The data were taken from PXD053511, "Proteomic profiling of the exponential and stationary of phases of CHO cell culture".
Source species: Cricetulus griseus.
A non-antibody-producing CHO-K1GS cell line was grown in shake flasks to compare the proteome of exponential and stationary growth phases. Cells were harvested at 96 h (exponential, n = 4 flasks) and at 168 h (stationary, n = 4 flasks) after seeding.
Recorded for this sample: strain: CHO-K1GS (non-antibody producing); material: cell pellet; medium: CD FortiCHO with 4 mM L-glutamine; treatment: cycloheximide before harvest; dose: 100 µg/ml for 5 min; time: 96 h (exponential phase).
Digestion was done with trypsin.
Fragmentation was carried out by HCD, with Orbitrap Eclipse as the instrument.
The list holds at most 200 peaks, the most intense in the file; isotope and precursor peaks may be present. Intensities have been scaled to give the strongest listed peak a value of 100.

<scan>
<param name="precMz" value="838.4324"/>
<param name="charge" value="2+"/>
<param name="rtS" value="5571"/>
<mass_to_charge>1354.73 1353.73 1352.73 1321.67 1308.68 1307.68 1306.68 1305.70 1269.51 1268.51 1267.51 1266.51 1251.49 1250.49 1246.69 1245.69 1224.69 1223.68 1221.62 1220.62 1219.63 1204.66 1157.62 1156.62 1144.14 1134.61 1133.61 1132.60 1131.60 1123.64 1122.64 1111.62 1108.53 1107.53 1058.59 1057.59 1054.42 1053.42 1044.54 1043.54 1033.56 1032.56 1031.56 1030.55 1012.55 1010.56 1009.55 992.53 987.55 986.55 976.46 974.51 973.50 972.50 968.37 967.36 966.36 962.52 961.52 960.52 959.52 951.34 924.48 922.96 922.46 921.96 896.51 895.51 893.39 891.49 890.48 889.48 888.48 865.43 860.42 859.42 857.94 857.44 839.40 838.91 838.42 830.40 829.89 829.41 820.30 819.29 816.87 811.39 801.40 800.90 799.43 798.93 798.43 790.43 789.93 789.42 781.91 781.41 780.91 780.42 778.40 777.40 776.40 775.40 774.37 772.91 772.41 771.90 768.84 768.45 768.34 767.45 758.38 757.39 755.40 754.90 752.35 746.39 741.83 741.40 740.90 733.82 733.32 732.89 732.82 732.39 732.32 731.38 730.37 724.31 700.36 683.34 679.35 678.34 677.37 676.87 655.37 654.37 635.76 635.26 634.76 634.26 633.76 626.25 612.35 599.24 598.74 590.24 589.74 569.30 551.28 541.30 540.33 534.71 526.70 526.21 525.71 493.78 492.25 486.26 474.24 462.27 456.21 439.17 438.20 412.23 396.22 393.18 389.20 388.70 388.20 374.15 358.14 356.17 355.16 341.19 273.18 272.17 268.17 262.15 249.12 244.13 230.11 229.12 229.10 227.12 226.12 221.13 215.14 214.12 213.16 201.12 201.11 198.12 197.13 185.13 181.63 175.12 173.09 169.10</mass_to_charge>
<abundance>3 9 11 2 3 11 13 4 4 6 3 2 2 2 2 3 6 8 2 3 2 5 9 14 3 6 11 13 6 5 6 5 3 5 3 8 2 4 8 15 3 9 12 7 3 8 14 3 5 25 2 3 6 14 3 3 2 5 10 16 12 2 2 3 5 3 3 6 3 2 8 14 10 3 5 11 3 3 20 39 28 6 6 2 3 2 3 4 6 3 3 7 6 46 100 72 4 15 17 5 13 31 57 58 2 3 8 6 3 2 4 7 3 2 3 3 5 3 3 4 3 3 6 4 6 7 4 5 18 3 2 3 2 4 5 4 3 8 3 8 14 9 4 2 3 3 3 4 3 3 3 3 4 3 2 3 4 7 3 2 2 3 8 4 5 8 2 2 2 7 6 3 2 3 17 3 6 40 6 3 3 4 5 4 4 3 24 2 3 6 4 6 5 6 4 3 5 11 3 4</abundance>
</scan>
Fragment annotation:
175.12 y1 +R
262.15 y2 +S
730.37 y6
859.42 y7 +E
972.50 y8 +L
1156.62 y10 +LA
1043.54 b10
731.38 y6 M+1
860.42 y7 M+1
973.50 y8 M+1
974.51 y8 M+2
1044.54 b10 M+1
1157.62 y10 M+1
Call: [Formyl]-ASSFVLALEPELESR - 15% / AS[Formyl]SFVLALEPELESR - 10% / ASS[Formyl]FVLALEPELESR - 10%
The fragments leave the site open.
Precursor neutral mass: 1674.850 Da